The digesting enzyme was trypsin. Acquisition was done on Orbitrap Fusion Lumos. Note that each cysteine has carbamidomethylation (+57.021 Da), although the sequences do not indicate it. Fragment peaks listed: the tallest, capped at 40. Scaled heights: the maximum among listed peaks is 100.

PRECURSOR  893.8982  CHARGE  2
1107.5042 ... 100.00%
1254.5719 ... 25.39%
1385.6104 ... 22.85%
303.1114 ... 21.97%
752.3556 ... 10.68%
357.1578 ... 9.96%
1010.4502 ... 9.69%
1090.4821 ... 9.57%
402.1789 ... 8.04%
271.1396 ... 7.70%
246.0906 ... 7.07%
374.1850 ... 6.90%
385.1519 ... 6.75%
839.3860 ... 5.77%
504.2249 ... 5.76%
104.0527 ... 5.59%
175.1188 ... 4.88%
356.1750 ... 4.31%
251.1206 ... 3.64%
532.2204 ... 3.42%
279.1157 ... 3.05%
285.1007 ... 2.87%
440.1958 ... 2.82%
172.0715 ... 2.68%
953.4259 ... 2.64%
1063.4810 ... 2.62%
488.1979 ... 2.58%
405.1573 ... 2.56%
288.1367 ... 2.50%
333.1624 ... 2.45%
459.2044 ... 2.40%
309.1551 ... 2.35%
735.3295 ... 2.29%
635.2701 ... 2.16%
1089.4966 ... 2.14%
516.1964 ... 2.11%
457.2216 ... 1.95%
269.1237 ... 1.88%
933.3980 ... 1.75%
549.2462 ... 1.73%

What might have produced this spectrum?
#1 MNGVMFPGNSPSYTER, probability 0.99

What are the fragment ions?
104.0527: imm(M); 172.0715: internal NG; 175.1188: y_1; 246.0906: b_2; 251.1206: internal MF-28; 269.1237: internal PGN; 271.1396: internal NGV; 279.1157: internal MF; 285.1007: b_3-18; 288.1367: internal GVM; 303.1114: b_3; 374.1850: a_4; 385.1519: b_4-17; 402.1789: b_4; 516.1964: b_5-17; 735.3295: y_6-17; 752.3556: y_6; 839.3860: y_7; 953.4259: y_8; 1010.4502: y_9; 1089.4966: y_10-18; 1090.4821: y_10-17; 1107.5042: y_10; 1254.5719: y_11; 1385.6104: y_12

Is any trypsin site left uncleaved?
No.

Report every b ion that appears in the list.
b2, b3 and b4.